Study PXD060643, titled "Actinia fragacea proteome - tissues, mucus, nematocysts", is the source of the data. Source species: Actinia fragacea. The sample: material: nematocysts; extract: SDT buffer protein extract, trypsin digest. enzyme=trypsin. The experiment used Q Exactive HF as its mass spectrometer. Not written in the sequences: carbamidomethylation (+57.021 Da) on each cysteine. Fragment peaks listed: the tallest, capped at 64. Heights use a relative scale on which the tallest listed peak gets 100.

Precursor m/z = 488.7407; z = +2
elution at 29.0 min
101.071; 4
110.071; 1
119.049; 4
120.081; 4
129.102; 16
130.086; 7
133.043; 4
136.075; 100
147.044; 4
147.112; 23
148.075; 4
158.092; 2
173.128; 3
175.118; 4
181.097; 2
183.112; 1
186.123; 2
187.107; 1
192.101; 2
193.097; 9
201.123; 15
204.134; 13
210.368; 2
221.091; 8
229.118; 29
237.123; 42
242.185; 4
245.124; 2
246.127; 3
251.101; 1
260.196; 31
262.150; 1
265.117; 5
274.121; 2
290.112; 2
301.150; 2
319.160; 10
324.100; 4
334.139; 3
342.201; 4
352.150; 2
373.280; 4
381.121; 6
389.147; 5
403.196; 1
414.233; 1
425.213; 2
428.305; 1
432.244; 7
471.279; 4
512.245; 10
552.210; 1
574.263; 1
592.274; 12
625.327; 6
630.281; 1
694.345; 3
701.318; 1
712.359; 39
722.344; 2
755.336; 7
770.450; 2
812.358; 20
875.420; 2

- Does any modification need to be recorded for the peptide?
  The answer is no.

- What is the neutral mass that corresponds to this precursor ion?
  In daltons, 975.467, from (m/z − 1.00728) × 2.

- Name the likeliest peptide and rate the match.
  SYTLSYSR
Probability correct: 98%
Also possible: none close

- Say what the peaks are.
  175.118 = y1 +R, 262.150 = y2 +S, 425.213 = y3 +Y, 512.245 = y4 +S, 625.327 = y5 +L, 251.101 = b2 +SY, 352.150 = b3 +T, 158.092 = y1-17, 245.124 = y2-17, 334.139 = b3-18, 136.075 = imm(Y)

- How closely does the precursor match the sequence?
  m/z (calc) = 488.7404; error = +0.7 ppm.

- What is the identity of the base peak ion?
  For m/z 136.075, the assignment is imm(Y): the immonium ion of tyrosine.